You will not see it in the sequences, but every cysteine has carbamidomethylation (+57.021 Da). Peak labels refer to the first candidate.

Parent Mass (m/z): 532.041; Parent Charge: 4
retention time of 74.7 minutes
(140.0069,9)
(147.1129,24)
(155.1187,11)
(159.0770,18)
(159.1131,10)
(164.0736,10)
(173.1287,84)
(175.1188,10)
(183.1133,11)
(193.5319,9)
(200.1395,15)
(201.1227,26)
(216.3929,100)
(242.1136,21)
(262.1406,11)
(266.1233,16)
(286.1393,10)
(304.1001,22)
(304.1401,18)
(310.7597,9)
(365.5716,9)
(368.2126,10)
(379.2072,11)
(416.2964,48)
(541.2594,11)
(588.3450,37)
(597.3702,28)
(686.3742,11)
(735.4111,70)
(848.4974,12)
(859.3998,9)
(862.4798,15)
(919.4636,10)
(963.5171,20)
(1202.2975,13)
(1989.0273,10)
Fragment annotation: 147.11 = y1 | 159.08 = b2 | 200.14 = y3-NH3^2 | 242.11 = b3-H2O | 266.12 = int GAH | 286.14 = int GLD | 368.21 = y6^2 | 379.21 = int GAHL | 416.30 = y3 | 541.26 = int PASGLD | 588.35 = y5 | 686.37 = y13-NH3^2 | 735.41 = y6 | 848.50 = y7 | 963.52 = y8
Top hit: ASTVGAHLPASGLDIFGDLRK
Certainty: 0.90
Elemental formula: C94H153N27O29
Backbone bonds with an ion: 7 of 20
Neutral mass: 2124.135 Da
Order taken from the database: A1-S2, T3-L13, G17-D18, L19-R20

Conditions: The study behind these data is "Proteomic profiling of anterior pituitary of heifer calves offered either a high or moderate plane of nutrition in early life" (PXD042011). Taxon: Bos taurus. Experimental condition: material: anterior pituitary; time: 21 weeks of age. The enzyme used for digestion was trypsin. Spectra were recorded on Q Exactive HF using HCD fragmentation.